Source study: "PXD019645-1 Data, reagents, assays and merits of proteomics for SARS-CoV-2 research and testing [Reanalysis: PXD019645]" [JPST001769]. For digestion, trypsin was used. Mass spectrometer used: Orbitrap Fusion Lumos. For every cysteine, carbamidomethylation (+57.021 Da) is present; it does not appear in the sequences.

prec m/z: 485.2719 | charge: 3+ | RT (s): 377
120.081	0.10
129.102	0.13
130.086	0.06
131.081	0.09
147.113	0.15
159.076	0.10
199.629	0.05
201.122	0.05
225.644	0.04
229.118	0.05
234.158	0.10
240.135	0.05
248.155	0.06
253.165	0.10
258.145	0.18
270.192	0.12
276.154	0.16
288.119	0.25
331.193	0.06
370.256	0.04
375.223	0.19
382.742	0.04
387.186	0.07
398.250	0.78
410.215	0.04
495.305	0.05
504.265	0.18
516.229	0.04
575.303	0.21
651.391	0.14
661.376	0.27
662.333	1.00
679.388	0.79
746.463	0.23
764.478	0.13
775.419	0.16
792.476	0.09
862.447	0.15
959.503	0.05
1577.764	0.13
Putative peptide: LRQPPSISAEVEK [secure]
Molecular formula: C63H108N18O21 | Calculated mass: 1452.7936 Da | Error: +0.2 ppm | Share of listed intensity explained: 88% | Backbone bonds with an ion: 11 of 12 | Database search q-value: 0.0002
Fragment assignments: 129.102 y1-H2O; 130.086 y1-NH3; 131.081 internal SA-CO; 147.113 y1; 159.076 internal SA; 199.629 b3++; 201.122 internal SI; 229.118 internal EV; 248.155 b4++; 253.165 b2-NH3; 258.145 y2-H2O; 270.192 b2; 276.154 y2; 288.119 internal SAE; 331.193 b6-H2O++; 370.256 a3; 375.223 y3; 387.186 internal SAEV; 398.250 b3; 495.305 b4; 504.265 y4; 575.303 y5; 651.391 a6; 661.376 b6-H2O; 662.333 y6; 679.388 b6; 764.478 a7; 775.419 y7; 792.476 b7; 862.447 y8; 959.503 y9